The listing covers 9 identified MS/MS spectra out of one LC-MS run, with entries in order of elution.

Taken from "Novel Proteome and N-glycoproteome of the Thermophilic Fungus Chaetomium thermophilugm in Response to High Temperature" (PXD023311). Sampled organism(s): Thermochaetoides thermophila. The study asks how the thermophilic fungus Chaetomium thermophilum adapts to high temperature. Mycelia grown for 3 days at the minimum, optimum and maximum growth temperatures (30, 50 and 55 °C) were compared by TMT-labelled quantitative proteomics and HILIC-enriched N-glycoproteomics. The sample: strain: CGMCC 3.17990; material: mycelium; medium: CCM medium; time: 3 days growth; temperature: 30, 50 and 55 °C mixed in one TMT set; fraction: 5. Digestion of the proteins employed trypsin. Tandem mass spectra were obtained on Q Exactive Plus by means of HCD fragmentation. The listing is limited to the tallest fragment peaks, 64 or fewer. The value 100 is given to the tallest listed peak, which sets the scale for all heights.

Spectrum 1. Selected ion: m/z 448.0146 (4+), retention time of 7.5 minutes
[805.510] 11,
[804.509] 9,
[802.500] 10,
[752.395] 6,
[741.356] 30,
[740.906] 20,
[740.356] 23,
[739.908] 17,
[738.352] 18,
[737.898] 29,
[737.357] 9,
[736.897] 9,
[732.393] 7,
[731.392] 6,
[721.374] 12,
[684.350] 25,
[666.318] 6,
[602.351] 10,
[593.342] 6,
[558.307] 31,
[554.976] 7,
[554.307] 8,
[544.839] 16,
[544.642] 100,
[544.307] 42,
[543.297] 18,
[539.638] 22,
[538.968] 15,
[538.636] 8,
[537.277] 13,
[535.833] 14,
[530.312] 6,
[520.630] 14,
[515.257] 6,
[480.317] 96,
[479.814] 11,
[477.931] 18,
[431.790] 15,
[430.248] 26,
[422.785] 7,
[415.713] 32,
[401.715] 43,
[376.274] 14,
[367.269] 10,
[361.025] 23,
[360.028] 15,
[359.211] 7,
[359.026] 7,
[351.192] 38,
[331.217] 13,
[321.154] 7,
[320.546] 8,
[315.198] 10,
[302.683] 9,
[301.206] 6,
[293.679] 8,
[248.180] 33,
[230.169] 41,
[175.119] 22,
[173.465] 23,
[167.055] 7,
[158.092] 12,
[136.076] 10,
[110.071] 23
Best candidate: [+229.1629]-AERDEPEK[+229.1629]K[+229.1629]
Confidence: almost certain, 99%
Also possible: none
Fragment assignments: {"376.27": "y1", "367.27": "y2++", "431.79": "y3++", "480.32": "y4++", "320.55": "y4+++", "544.84": "y5++", "602.35": "y6++", "301.21": "b1", "430.25": "b2", "293.68": "b3++", "351.19": "b4++", "415.71": "b5++", "422.79": "y3-H2O++", "535.83": "y5-H2O++", "593.34": "y6-H2O++", "684.35": "b4-NH3", "230.17": "tag ion"}

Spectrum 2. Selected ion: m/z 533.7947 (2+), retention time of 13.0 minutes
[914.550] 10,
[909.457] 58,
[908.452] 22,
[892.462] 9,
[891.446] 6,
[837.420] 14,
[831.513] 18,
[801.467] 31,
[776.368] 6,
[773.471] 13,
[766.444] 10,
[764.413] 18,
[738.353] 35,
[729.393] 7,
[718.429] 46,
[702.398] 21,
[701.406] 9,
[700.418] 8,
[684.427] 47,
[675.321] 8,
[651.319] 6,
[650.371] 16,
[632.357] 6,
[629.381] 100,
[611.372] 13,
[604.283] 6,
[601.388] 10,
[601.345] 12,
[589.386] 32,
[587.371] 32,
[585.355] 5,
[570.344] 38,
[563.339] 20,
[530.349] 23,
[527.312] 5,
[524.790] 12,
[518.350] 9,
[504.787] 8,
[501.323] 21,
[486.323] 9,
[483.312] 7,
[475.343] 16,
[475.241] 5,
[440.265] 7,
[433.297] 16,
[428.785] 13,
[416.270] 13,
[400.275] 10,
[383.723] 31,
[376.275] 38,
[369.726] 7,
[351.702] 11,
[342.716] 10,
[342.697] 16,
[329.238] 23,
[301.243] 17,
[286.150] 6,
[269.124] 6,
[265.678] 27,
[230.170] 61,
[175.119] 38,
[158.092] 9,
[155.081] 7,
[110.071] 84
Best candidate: [+229.1629]-VSFSNQR
Confidence: almost certain, 99%
Also possible: none
Fragment assignments: {"175.12": "y1", "651.32": "y5", "738.35": "y6", "329.24": "b1", "416.27": "b2", "563.34": "b3", "650.37": "b4", "764.41": "b5", "158.09": "y1-NH3", "286.15": "y2-NH3", "632.36": "b4-H2O", "301.24": "a1", "524.79": "precursor-H2O++", "230.17": "tag ion"}

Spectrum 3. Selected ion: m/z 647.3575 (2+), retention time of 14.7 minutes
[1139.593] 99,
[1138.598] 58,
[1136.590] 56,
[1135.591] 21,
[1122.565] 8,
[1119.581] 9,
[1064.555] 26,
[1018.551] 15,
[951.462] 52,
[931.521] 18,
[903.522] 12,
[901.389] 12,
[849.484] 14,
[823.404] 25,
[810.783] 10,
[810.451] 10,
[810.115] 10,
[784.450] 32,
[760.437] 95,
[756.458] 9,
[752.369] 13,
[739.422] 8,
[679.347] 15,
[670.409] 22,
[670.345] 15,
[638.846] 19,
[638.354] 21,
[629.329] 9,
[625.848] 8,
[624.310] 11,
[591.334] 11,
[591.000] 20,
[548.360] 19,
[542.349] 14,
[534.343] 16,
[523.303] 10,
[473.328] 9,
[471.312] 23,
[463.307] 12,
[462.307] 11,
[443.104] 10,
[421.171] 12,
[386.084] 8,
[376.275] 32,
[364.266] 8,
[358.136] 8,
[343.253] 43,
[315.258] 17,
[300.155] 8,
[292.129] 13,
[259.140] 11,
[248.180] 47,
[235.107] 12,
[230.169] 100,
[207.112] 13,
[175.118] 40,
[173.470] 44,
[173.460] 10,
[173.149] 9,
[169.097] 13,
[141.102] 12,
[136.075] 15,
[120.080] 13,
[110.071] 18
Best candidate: [+229.1629]-LQAQGGFSTR
Confidence: almost certain, 99%
Also possible: none
Fragment assignments: {"175.12": "y1", "624.31": "y6", "752.37": "y7", "823.40": "y8", "951.46": "y9", "343.25": "b1", "471.31": "b2", "542.35": "b3", "670.41": "b4", "784.45": "b6", "931.52": "b7", "1018.55": "b8", "259.14": "y2-NH3", "315.26": "a1", "756.46": "a6", "903.52": "a7", "638.35": "precursor-H2O++", "638.85": "precursor-NH3++", "292.13": "GFS internal", "120.08": "immonium F", "230.17": "tag ion"}

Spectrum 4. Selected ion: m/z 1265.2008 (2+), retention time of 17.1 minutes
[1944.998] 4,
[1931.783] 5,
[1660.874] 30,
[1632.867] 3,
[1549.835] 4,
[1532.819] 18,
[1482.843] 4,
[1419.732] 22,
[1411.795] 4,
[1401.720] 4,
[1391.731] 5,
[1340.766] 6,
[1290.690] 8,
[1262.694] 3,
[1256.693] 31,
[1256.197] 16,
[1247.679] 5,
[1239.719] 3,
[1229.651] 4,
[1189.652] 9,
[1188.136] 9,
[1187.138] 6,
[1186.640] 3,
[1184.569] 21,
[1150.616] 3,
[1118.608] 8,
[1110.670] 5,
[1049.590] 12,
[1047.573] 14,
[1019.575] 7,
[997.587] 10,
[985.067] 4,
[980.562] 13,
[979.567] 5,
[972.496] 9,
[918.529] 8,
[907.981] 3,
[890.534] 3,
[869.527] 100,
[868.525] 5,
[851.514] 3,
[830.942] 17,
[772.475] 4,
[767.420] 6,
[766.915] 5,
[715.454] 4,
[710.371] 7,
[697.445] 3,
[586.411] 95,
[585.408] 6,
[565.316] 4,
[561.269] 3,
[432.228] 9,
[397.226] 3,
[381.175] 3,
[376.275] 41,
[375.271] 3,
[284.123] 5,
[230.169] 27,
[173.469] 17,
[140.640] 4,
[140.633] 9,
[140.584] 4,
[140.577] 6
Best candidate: [+229.1629]-SDEK[+229.1629]EAATEIQPGEPIK[+229.1629]
Confidence: almost certain, 99%
Also possible: none
Fragment assignments: {"376.28": "y1", "586.41": "y3", "715.45": "y4", "772.48": "y5", "869.53": "y6", "997.59": "y7", "1110.67": "y8", "1239.72": "y9", "1340.77": "y10", "1411.80": "y11", "1482.84": "y12", "985.07": "y14++", "1049.59": "y15++", "432.23": "b2", "561.27": "b3", "918.53": "b4", "1047.57": "b5", "1118.61": "b6", "1189.65": "b7", "1290.69": "b8", "1419.73": "b9", "710.37": "b9++", "1532.82": "b10", "766.92": "b10++", "1660.87": "b11", "830.94": "b11++", "907.98": "b13++", "972.50": "b14++", "697.45": "y4-H2O", "851.51": "y6-H2O", "979.57": "y7-H2O", "980.56": "y7-NH3", "1401.72": "b9-H2O", "890.53": "a4", "1019.58": "a5", "1262.69": "a8", "1391.73": "a9", "1256.20": "precursor-H2O++", "1256.69": "precursor-NH3++", "284.12": "PGE internal", "381.18": "PGEP internal", "230.17": "tag ion", "767.42": "b10++ M+1"}

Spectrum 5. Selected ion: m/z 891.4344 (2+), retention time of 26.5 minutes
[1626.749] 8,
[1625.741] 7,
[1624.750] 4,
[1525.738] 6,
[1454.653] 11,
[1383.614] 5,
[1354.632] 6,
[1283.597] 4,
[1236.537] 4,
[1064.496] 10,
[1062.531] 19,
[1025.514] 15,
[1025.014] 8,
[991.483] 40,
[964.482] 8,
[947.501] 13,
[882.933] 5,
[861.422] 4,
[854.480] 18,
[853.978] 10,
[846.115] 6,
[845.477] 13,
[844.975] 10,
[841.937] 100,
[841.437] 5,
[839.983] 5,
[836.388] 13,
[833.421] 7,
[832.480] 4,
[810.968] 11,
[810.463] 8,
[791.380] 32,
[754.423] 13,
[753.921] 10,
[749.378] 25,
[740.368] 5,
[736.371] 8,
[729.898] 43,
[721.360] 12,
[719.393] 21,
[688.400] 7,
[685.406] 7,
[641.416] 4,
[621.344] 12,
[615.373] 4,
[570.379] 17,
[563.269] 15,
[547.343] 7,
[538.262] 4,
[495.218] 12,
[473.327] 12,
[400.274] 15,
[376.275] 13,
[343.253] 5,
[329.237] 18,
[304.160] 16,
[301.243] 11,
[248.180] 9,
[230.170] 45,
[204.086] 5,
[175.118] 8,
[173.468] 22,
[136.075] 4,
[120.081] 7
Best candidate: [+229.1629]-MSDIDPIFSQDER
Confidence: highly likely, 90%
Also possible: none
Fragment assignments: {"175.12": "y1", "304.16": "y2", "991.48": "y8", "563.27": "b3", "791.38": "b5", "120.08": "immonium F", "230.17": "tag ion"}

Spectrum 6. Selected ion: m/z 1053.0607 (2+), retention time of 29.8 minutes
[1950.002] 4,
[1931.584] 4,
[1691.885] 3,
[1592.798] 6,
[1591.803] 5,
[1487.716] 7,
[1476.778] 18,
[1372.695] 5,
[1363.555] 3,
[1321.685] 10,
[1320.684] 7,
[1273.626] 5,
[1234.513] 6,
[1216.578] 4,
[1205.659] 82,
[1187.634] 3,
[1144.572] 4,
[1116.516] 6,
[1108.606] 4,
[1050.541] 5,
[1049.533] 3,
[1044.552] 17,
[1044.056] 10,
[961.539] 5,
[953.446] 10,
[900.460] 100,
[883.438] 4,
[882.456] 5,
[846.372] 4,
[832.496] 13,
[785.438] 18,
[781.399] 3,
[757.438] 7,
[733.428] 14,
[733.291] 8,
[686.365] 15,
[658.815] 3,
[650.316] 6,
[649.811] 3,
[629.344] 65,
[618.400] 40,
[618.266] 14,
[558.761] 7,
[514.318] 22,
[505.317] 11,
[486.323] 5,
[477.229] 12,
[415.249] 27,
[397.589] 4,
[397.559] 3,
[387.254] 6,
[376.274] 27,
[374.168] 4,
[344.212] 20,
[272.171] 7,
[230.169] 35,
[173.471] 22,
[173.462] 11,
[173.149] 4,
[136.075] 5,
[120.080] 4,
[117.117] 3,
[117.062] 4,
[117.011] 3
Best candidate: [+229.1629]-NAVDGVDPFEVDLEK[+229.1629]
Confidence: almost certain, 99%
Also possible: none
Fragment assignments: {"376.27": "y1", "505.32": "y2", "618.40": "y3", "733.43": "y4", "832.50": "y5", "961.54": "y6", "1108.61": "y7", "1205.66": "y8", "1320.68": "y9", "1476.78": "y11", "1591.80": "y12", "344.21": "b1", "415.25": "b2", "514.32": "b3", "629.34": "b4", "686.37": "b5", "785.44": "b6", "900.46": "b7", "1144.57": "b9", "1273.63": "b10", "1372.70": "b11", "1487.72": "b12", "882.46": "b7-H2O", "883.44": "b7-NH3", "387.25": "a2", "486.32": "a3", "757.44": "a6", "1044.06": "precursor-H2O++", "1044.55": "precursor-NH3++", "374.17": "PFE internal", "120.08": "immonium F", "230.17": "tag ion", "1321.69": "y9 M+1", "1592.80": "y12 M+1"}

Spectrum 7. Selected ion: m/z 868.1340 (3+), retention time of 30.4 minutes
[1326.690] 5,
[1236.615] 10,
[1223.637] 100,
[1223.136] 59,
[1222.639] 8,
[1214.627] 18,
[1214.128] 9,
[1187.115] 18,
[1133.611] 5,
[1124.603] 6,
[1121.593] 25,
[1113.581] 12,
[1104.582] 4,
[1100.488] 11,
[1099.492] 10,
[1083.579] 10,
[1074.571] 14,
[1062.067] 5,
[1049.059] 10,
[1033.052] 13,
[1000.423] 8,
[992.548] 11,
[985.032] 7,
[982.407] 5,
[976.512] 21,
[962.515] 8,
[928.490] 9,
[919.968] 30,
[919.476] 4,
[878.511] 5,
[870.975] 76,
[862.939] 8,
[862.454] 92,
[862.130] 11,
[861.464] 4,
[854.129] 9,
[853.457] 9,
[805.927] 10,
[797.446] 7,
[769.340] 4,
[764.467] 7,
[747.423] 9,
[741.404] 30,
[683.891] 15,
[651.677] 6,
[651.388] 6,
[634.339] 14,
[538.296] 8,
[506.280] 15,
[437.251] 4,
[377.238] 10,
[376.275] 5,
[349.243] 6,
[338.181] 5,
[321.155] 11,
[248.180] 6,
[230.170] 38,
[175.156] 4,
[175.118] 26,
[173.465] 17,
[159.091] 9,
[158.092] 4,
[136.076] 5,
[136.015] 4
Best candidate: [+229.1629]-FEQLDFK[+229.1629]DENNLLTVYR
Confidence: almost certain, 99%
Also possible: none
Fragment assignments: {"175.12": "y1", "338.18": "y2", "437.25": "y3", "538.30": "y4", "651.39": "y5", "764.47": "y6", "878.51": "y7", "992.55": "y8", "1121.59": "y9", "1236.62": "y10", "797.45": "y11++", "870.98": "y12++", "928.49": "y13++", "985.03": "y14++", "1049.06": "y15++", "1113.58": "y16++", "377.24": "b1", "506.28": "b2", "634.34": "b3", "747.42": "b4", "862.45": "b5", "683.89": "b7++", "741.40": "b8++", "805.93": "b9++", "862.94": "b10++", "919.97": "b11++", "976.51": "b12++", "1033.05": "b13++", "1083.58": "b14++", "158.09": "y1-NH3", "321.16": "y2-NH3", "919.48": "y13-H2O++", "1074.57": "b14-H2O++", "1124.60": "b15-NH3++", "349.24": "a1", "862.13": "precursor-H2O+++", "136.08": "immonium Y", "230.17": "tag ion"}

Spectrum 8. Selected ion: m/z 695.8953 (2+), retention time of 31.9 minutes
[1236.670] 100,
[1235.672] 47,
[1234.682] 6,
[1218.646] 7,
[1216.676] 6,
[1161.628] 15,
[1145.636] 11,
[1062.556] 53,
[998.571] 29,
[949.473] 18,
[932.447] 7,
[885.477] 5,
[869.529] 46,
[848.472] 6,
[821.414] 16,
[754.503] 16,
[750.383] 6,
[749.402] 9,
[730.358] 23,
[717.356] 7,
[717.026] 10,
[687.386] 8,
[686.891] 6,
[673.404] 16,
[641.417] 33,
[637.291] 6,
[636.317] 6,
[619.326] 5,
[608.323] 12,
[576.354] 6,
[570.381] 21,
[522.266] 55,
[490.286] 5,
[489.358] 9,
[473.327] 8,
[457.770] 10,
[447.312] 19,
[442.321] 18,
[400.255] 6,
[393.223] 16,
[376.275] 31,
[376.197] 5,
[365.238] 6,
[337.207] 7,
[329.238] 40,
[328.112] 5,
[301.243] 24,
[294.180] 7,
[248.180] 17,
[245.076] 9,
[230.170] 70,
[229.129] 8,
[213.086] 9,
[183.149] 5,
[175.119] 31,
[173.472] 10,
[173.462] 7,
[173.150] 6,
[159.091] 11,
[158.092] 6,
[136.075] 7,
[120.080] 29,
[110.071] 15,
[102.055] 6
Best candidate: [+229.1629]-VLQAIDEFAR
Confidence: almost certain, 99%
Also possible: none
Fragment assignments: {"175.12": "y1", "393.22": "y3", "522.27": "y4", "637.29": "y5", "750.38": "y6", "821.41": "y7", "949.47": "y8", "1062.56": "y9", "329.24": "b1", "442.32": "b2", "570.38": "b3", "641.42": "b4", "754.50": "b5", "869.53": "b6", "998.57": "b7", "1145.64": "b8", "1216.68": "b9", "158.09": "y1-NH3", "229.13": "y2-NH3", "376.20": "y3-NH3", "932.45": "y8-NH3", "301.24": "a1", "686.89": "precursor-H2O++", "687.39": "precursor-NH3++", "245.08": "DE internal", "102.06": "immonium E", "120.08": "immonium F", "230.17": "tag ion"}

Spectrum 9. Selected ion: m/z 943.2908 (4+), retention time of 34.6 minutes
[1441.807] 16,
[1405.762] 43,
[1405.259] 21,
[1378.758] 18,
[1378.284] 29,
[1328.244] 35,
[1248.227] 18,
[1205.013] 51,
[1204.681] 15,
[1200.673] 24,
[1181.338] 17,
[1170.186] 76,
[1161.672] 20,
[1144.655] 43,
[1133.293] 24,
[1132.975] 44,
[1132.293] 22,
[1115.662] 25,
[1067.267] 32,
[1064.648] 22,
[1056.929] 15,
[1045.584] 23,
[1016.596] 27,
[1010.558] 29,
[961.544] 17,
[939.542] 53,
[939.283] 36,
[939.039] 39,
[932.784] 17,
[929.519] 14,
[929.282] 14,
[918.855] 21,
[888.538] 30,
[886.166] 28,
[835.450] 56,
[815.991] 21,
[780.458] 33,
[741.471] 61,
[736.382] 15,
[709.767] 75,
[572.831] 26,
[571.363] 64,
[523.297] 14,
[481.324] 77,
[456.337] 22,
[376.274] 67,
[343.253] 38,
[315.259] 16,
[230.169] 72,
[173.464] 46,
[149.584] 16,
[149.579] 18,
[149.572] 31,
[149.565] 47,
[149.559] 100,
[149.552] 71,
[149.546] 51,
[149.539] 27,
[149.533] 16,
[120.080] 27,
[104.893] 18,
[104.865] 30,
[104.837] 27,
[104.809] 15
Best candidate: [+229.1629]-ILDGLFQVC[+57.0215]GVPDNLIRPISSAVDK[+229.1629]LDK[+229.1629]
Confidence: highly likely, 90%
Also possible: none
Fragment assignments: {"376.27": "y1", "481.32": "y4++", "815.99": "y11++", "709.77": "y15+++", "1170.19": "y17++", "780.46": "y17+++", "1248.23": "y19++", "1328.24": "y20++", "918.86": "y21+++", "1441.81": "y22++", "961.54": "y22+++", "1010.56": "y23+++", "1067.27": "y25+++", "343.25": "b1", "456.34": "b2", "571.36": "b3", "741.47": "b5", "888.54": "b6", "1016.60": "b7", "1115.66": "b8", "1405.26": "b24++", "1132.29": "b27+++", "1161.67": "y17-NH3++", "315.26": "a1", "939.04": "precursor-NH3++++", "120.08": "immonium F", "230.17": "tag ion", "939.28": "precursor-NH3++++ M+1", "939.54": "precursor-NH3++++ M+2", "1405.76": "b24++ M+1"}